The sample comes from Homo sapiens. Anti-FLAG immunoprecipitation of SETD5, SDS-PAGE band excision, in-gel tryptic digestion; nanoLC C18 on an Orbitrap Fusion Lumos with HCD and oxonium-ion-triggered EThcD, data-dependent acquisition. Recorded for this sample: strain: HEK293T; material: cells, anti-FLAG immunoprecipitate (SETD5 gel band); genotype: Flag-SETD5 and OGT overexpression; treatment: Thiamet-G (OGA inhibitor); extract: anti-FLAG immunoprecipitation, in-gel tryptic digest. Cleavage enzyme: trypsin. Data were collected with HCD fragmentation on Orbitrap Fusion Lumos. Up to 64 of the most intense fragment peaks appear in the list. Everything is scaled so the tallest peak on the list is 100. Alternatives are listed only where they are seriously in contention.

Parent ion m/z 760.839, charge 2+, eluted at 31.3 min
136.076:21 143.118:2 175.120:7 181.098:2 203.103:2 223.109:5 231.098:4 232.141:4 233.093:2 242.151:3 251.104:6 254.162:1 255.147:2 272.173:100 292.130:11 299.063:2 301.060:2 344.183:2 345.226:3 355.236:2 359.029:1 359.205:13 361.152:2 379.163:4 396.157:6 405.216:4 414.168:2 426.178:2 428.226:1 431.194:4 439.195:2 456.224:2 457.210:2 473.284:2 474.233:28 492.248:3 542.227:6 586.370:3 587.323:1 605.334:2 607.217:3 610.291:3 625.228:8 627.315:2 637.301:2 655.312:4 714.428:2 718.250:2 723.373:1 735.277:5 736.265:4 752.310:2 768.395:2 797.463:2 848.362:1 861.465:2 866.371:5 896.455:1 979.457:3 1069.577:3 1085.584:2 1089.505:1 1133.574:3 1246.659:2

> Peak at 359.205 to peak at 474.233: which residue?
The spacing comes out at 115.028. That corresponds to aspartate (D), residue mass 115.027.

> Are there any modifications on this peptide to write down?
Yes, as follows: trioxidation on C8.

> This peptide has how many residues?
12 residues long.

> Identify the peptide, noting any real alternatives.
1. YSYQLLQC(+47.98)DSPR | 90%

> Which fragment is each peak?
- imm Y, 136.076
- y1, 175.120
- a2, 223.109
- b2-H2O, 233.093
- int QL, 242.151
- b2, 251.104
- y2-H2O, 254.162
- y2-NH3, 255.147
- y2, 272.173
- int YQ, 292.130
- int QLL, 355.236
- y3, 359.205
- int SYQ-H2O, 361.152
- int SYQ, 379.163
- b3-H2O, 396.157
- int YQL, 405.216
- b3, 414.168
- y4-H2O, 456.224
- y4-NH3, 457.210
- y4, 474.233
- int SYQL, 492.248
- b4, 542.227
- y5-H2O, 607.217
- y5, 625.228
- a5, 627.315
- b5-H2O, 637.301
- b5, 655.312
- y6-H2O, 735.277
- y6-NH3, 736.265
- b6, 768.395
- y7-H2O, 848.362
- y7, 866.371
- b7, 896.455
- y8, 979.457
- y9-H2O, 1089.505

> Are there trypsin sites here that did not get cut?
No, none.

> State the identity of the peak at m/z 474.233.
m/z 474.233 = y4; the last 4 residues (DSPR), charge 1+.